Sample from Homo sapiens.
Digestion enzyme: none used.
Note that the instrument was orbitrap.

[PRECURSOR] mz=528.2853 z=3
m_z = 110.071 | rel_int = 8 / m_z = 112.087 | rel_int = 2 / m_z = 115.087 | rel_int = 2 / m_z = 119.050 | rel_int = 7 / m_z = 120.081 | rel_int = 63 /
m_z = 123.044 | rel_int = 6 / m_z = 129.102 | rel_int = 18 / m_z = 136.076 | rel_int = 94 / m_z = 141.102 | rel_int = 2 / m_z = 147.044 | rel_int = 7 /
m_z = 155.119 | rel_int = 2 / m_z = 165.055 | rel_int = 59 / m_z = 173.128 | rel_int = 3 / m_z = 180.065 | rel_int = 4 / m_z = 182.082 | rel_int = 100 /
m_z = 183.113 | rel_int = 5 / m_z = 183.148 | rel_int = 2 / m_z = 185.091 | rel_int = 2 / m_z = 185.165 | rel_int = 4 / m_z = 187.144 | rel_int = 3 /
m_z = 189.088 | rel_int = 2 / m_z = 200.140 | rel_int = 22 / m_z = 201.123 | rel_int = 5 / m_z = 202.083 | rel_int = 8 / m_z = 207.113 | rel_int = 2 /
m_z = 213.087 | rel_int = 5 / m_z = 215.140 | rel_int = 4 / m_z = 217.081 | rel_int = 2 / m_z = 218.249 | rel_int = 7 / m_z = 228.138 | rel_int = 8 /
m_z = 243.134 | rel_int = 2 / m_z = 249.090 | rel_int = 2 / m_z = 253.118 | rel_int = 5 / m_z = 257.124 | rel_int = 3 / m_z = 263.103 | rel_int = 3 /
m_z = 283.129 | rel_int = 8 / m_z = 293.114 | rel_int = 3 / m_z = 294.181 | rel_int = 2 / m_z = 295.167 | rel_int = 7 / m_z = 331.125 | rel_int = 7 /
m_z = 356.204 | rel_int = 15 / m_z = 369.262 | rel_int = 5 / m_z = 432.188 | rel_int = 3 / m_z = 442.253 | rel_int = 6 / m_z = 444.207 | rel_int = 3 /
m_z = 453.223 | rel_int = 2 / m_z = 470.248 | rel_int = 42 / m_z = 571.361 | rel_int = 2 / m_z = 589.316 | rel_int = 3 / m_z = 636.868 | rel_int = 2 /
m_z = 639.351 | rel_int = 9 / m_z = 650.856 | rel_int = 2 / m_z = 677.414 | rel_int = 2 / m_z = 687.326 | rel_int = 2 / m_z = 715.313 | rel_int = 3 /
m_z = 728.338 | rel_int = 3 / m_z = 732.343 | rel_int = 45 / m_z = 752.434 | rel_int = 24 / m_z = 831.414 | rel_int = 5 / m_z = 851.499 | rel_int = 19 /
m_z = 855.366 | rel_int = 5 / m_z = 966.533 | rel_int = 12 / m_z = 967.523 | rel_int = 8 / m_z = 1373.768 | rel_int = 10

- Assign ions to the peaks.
  y1 (182.082), y2 (283.129), y5 (639.351), y6 (752.434), y7 (851.499), y8 (966.533), b3 (356.204), b4 (470.248), b6 (732.343), b7 (831.414), b11(2+) (650.856), b4-17 (453.223), b6-17 (715.313), a4 (442.253), internal LS-28 (173.128), internal LS-18 (183.113), internal ST (189.088), internal LS (201.123), internal FD (263.103), internal VIR (369.262), R-17 immonium (112.087), F immonium (120.081), Y immonium (136.076)

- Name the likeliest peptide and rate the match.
  RAQNFDVIRLSTY 0.99

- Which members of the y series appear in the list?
  y1, y2, y5, y6, y7 and y8.

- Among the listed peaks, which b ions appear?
  b3, b4, b6, b7 and b11.

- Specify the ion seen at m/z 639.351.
  The signal at m/z 639.351 is annotated y5: the last 5 residues (RLSTY), charge 1+.

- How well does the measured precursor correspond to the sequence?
  The error is +4.9 ppm, given a calculated m/z of 528.2827.